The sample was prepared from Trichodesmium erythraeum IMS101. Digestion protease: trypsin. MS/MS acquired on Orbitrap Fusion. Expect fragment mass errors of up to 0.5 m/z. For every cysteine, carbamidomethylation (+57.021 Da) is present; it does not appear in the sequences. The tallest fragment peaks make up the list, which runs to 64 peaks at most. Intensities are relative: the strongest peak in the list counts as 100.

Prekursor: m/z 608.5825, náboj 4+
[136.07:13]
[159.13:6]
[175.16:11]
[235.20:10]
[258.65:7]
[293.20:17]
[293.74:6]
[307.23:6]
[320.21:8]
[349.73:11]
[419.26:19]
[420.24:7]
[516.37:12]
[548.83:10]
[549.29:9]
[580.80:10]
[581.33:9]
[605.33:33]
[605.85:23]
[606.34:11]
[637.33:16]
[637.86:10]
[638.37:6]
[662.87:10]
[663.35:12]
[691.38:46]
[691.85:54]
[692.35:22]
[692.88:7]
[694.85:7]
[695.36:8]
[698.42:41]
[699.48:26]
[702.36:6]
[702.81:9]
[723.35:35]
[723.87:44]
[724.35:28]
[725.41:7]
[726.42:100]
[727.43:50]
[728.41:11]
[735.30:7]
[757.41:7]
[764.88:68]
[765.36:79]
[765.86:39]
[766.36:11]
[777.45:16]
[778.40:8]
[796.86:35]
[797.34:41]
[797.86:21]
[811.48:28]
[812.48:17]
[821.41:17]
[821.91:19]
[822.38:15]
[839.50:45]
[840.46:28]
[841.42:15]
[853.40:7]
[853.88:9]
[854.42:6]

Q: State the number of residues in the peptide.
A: It has 20 residues.

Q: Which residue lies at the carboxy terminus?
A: R = arginine.

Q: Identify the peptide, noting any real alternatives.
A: YVRPPIIFGDIYRPHAM(ox)TIR
How sure: 0.99
Lower-ranked matches: n/a

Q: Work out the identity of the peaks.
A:
b6: 726.42
b6 M+1: 727.43
b7: 839.50
y13++: 797.34
y12++: 723.35
a7: 811.48
b7 M+1: 840.46
b3: 419.26
b7-H2O: 821.41
y10++: 637.33
imm. Y: 136.07
b4: 516.37
y1: 175.16
y9++: 580.80
a2: 235.20
y14++: 853.88
b4++: 258.65
y11++: 694.85
b5++: 307.23